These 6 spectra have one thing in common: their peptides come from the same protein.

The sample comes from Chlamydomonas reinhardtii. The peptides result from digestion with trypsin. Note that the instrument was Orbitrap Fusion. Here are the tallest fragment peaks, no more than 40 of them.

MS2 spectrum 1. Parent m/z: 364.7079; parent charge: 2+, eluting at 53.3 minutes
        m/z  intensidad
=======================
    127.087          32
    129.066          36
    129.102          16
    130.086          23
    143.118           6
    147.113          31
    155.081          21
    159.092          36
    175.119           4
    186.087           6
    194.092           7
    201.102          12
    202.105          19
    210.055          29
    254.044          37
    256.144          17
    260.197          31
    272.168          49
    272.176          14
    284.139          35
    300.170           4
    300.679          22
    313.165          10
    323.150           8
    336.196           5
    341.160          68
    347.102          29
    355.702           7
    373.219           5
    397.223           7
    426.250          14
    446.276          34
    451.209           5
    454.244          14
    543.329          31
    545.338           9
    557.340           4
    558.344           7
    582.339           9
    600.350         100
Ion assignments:
| m/z | ion |
|---|---|
| 127.087 | int. GP-CO |
| 129.066 | b2 |
| 129.102 | y1-H2O |
| 130.086 | y1-NH3 |
| 147.113 | y1 |
| 155.081 | int. GP |
| 159.092 | Imm-W |
| 186.087 | b3 |
| 256.144 | int. PW-CO |
| 260.197 | y2 |
| 272.168 | y4 2+ |
| 272.176 | int. WL-CO |
| 284.139 | int. PW |
| 300.170 | int. WL |
| 300.679 | y5 2+ |
| 336.196 | y6 2+ |
| 341.160 | int. GPW |
| 355.702 | precursor-H2O 2+ |
| 397.223 | int. PWL |
| 446.276 | y3 |
| 451.209 | b5-H2O |
| 454.244 | int. GPWL |
| 543.329 | y4 |
| 600.350 | y5 |
Proposed peptide: GAGPWLK
Certainty: near certain

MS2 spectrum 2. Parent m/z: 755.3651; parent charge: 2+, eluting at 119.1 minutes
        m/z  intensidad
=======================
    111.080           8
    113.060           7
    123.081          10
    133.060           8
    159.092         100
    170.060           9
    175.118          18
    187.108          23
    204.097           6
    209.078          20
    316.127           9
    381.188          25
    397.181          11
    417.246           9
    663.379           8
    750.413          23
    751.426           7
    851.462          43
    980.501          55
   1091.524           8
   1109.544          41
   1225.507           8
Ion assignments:
| m/z | ion |
|---|---|
| 159.092 | Imm-W |
| 175.118 | y1 |
| 187.108 | a2 |
| 316.127 | int. WE |
| 417.246 | y3 |
| 663.379 | y5 |
| 750.413 | y6 |
| 851.462 | y7 |
| 980.501 | y8 |
| 1091.524 | y9-H2O |
| 1109.544 | y9 |
Proposed peptide: DVWEETSFVLER
Certainty: near certain

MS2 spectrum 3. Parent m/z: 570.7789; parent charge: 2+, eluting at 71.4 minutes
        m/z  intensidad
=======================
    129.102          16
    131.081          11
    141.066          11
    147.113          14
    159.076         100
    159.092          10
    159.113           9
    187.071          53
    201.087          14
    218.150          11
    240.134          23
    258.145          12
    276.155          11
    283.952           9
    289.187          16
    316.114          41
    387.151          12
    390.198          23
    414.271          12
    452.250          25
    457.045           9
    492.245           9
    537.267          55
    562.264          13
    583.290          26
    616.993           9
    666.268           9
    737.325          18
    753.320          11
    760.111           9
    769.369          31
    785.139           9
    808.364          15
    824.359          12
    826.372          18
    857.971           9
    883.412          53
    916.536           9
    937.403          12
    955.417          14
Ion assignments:
| m/z | ion |
|---|---|
| 129.102 | y1-H2O |
| 131.081 | a2 |
| 141.066 | b2-H2O |
| 147.113 | y1 |
| 159.076 | b2 |
| 159.092 | Imm-W |
| 218.150 | y2 |
| 240.134 | b3-H2O |
| 258.145 | b3 |
| 289.187 | y3 |
| 452.250 | y4 |
| 562.264 | precursor-NH3 2+ |
| 583.290 | y5 |
| 769.369 | y6 |
| 883.412 | y7 |
Proposed peptide: ASVNWMYAAK
Certainty: near certain

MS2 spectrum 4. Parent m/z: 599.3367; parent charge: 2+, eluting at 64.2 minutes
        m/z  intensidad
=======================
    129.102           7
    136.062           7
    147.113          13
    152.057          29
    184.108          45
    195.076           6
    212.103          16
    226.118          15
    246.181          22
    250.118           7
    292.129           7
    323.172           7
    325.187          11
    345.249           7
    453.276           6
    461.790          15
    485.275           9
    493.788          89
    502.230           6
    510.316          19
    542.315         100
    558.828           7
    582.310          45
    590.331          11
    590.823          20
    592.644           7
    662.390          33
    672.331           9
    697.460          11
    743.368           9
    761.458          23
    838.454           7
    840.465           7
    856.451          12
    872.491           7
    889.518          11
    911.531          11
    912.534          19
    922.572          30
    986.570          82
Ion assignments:
| m/z | ion |
|---|---|
| 129.102 | y1-H2O |
| 147.113 | y1 |
| 184.108 | a2 |
| 195.076 | b2-NH3 |
| 212.103 | b2 |
| 226.118 | int. PQ |
| 246.181 | y2 |
| 292.129 | b3-NH3 |
| 323.172 | int. PPQ |
| 325.187 | int. PQV |
| 345.249 | y3 |
| 461.790 | y9-CH4SO 2+ |
| 485.275 | y9-NH3 2+ |
| 493.788 | y9 2+ |
| 510.316 | y10-CH4SO 2+ |
| 542.315 | y10 2+ |
| 590.331 | precursor-H2O 2+ |
| 590.823 | precursor-NH3 2+ |
| 662.390 | y6 |
| 697.460 | y7-CH4SO |
| 761.458 | y7 |
| 872.491 | y8-NH3 |
| 889.518 | y8 |
| 922.572 | y9-CH4SO |
| 986.570 | y9 |
Proposed peptide: NPPQVGM[Oxidation]LVVK
Certainty: near certain

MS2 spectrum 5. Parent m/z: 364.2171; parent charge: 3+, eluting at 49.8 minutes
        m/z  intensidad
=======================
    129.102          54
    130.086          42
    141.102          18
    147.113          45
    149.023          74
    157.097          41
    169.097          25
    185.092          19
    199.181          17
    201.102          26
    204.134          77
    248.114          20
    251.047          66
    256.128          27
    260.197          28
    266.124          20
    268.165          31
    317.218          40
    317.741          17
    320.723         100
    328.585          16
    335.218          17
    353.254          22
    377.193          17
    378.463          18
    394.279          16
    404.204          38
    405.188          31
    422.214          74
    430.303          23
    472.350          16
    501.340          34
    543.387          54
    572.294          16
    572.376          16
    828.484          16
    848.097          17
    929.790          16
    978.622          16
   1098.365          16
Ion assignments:
| m/z | ion |
|---|---|
| 129.102 | y1-H2O |
| 130.086 | y1-NH3 |
| 147.113 | y1 |
| 204.134 | y2 |
| 248.114 | b2-H2O |
| 266.124 | b2 |
| 268.165 | int. VPA |
| 317.218 | y3 |
| 335.218 | y7 2+ |
| 404.204 | b4-H2O |
| 405.188 | b4-NH3 |
| 422.214 | b4 |
| 430.303 | y4 |
| 501.340 | y5 |
| 572.294 | b6-H2O |
| 572.376 | y6 |
Proposed peptide: QHGVPAALIGK
Certainty: near certain

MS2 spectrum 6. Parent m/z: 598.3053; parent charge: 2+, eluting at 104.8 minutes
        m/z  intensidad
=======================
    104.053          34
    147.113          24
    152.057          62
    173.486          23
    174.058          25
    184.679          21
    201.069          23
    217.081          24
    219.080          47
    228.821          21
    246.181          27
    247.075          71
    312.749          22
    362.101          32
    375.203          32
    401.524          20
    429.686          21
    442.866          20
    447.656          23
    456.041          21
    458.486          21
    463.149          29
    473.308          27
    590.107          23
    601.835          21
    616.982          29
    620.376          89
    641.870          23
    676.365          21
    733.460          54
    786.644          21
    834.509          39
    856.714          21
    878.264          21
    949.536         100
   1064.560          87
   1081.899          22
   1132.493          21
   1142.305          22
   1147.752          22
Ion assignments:
| m/z | ion |
|---|---|
| 104.053 | Imm-M |
| 147.113 | y1 |
| 217.081 | int. DT |
| 219.080 | a2 |
| 246.181 | y2 |
| 247.075 | b2 |
| 362.101 | b3 |
| 375.203 | int. LFN |
| 463.149 | b4 |
| 473.308 | y4 |
| 620.376 | y5 |
| 733.460 | y6 |
| 834.509 | y7 |
| 949.536 | y8 |
| 1064.560 | y9 |
Proposed peptide: MDDTLFNLVK
Certainty: near certain

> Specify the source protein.
phosphoribosylformylglycinamidine synthase (CHLRE_08g364800v5, A8J3Y6).

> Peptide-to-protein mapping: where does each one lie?
MDDTLFNLVK (327-336), NPPQVGMLVVK (522-532), ASVNWMYAAK (834-843), QHGVPAALIGK (1044-1054), DVWEETSFVLER (1080-1091), GAGPWLK (1383-1389).

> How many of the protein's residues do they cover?
Out of 1403 residues, 61; that is 4%.